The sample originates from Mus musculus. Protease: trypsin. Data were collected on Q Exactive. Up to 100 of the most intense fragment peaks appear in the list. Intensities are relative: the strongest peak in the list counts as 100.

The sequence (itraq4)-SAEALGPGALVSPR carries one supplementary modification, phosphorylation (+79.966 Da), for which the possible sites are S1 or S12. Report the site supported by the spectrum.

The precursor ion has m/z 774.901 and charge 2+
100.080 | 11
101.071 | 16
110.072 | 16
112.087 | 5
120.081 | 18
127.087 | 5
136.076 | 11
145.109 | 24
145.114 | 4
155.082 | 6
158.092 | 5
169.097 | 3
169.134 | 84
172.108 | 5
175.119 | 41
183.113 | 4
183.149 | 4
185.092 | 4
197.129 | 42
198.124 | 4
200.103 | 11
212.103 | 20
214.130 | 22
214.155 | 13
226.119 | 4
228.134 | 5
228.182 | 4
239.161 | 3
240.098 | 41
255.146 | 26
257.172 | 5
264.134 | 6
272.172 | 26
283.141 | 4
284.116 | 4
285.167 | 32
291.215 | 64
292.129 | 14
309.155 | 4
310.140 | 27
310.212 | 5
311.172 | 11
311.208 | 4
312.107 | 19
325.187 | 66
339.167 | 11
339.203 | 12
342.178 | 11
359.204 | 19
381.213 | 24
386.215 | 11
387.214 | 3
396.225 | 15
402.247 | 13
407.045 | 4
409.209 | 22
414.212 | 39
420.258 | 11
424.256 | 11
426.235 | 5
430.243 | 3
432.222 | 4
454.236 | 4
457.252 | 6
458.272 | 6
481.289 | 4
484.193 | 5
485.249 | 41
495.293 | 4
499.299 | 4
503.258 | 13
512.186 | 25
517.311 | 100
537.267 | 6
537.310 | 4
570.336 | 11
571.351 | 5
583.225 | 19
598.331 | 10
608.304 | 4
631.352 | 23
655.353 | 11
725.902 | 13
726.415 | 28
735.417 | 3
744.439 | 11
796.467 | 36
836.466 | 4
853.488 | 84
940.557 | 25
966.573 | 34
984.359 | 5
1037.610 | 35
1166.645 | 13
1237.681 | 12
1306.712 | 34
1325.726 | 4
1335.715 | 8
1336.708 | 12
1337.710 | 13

The signal assigned to y8 at 796.467, y9 at 853.488 and y11 at 1037.610 is compatible with S1 and not with S12. So it is S1: (itraq4)-S(ph)AEALGPGALVSPR.

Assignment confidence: very high
Annotated peaks:
* 112.087 = imm. R-NH3
* 145.109 = whole tag
* 158.092 = y1-NH3
* 175.119 = y1
* 212.103 = int GPG
* 226.119 = int PGA
* 255.146 = y2-NH3
* 272.172 = y2
* 283.141 = int GPGA
* 284.116 = a1
* 285.167 = b2-H3PO4
* 312.107 = b1
* 325.187 = int LGPG
* 339.203 = int ALGP
* 342.178 = y3-NH3
* 359.204 = y3
* 414.212 = b3-H3PO4
* 458.272 = y4
* 484.193 = a3
* 485.249 = b4-H3PO4
* 512.186 = b3
* 571.351 = y5
* 583.225 = b4
* 598.331 = b5-H3PO4
* 655.353 = b6-H3PO4
* 796.467 = y8
* 836.466 = y9-NH3
* 853.488 = y9
* 966.573 = y10
* 1037.610 = y11
* 1166.645 = y12
* 1237.681 = y13